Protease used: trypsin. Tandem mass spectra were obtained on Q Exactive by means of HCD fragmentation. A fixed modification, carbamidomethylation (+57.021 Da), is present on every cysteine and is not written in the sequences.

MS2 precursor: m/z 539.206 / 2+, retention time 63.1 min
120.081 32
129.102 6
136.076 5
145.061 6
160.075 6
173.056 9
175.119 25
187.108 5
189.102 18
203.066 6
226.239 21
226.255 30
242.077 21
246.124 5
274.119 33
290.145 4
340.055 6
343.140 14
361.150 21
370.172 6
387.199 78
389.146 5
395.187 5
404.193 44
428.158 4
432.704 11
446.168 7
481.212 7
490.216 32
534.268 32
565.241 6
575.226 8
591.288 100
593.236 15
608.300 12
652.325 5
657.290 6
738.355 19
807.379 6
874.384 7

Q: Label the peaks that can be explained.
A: 175.119 (y1), 290.145 (y2), 387.199 (y3), 534.268 (y4), 591.288 (y5), 738.355 (y6), 173.056 (b2), 340.055 (b3), 370.172 (y3-NH3), 807.379 (y7-H3PO4), 404.193 (y7-H3PO4^2+), 432.704 (y8-H3PO4^2+), 242.077 (b3-H3PO4), 389.146 (b4-H3PO4), 446.168 (b5-H3PO4), 593.236 (b6-H3PO4), 145.061 (a2), 490.216 (prec-H3PO4^2+), 120.081 (Imm-F)

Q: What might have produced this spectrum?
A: DGS[+79.9663]FGFPDR
Confidence: 99%
Alternatives: none